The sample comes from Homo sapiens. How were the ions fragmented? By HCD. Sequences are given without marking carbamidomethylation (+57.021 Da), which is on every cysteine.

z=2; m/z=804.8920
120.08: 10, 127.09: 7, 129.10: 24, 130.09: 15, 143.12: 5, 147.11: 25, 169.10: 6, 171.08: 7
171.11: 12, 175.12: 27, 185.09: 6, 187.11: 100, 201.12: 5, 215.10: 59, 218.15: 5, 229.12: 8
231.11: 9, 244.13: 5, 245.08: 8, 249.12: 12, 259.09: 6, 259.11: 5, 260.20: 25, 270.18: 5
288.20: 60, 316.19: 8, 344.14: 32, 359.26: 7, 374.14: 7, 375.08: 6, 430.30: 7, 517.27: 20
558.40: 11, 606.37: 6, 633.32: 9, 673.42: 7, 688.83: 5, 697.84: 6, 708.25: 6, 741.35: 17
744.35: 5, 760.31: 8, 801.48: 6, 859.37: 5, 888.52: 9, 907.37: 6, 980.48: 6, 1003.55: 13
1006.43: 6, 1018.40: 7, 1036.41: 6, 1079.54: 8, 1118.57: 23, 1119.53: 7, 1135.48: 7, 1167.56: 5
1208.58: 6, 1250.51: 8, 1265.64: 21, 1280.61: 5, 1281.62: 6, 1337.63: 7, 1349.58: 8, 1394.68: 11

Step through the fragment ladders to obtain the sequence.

Converting the precursor at m/z 804.8920 (2+) to neutral mass gives 1607.769 Da.

y series (read from the C-terminus; start 19.018, water plus a proton):
y1 147.11: +128.09 = K
y2 260.20: +113.09 = L/I
y3 359.26: +99.06 = V
y4 430.30: +71.04 = A
y5 558.40: +128.10 = K
y6 673.42: +115.02 = D
y7 801.48: +128.06 = Q
y8 888.52: +87.04 = S
y9 1003.55: +115.03 = D
y10 1118.57: +115.02 = D
y11 1265.64: +147.07 = F
y12 1394.68: +129.04 = E
Going from the last y ion to the whole peptide (MH+): 214.10 = possibly D + V (order not shown)

With a proton (1.007) as the starting point, the b ladder from the N-terminus reads:
b2 215.10: +214.09 = possibly D + V (order not shown)
b3 344.14: +129.04 = E
b? 1250.51: +906.37 = a gap that this step does not resolve
b? 1349.58: +99.07 = V
Last b -> MH+ - H2O (whole peptide): 241.19 = possibly K + L/I (order not shown)

These steps get as far as [214.09 Da]EFDDSQDKAVLK, leaving the gaps open. Read L as L or I.

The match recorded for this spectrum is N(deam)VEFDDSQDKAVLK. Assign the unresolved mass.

N(deam)V weighs 214.095, for the gap of 214.09.
Whole peptide: calculated 1607.768 Da, measured 1607.769.

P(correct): 99%
Annotation: imm(F) = 120.08, y1-18 = 129.10, y1-17 = 130.09, AV-28 internal = 143.12, y1 = 147.11, AV internal = 171.11, a2 = 187.11, VE-28 internal = 201.12, b2 = 215.10, VE internal = 229.12, DK internal = 244.13, y2 = 260.20, b3 = 344.14, y3 = 359.26, y4 = 430.30, y5 = 558.40, y11^2 = 633.32, y6 = 673.42, y12-18^2 = 688.83, y12^2 = 697.84, y7 = 801.48, y8 = 888.52, y9 = 1003.55, y10 = 1118.57, b11 = 1250.51, y11 = 1265.64, b12 = 1349.58, y12 = 1394.68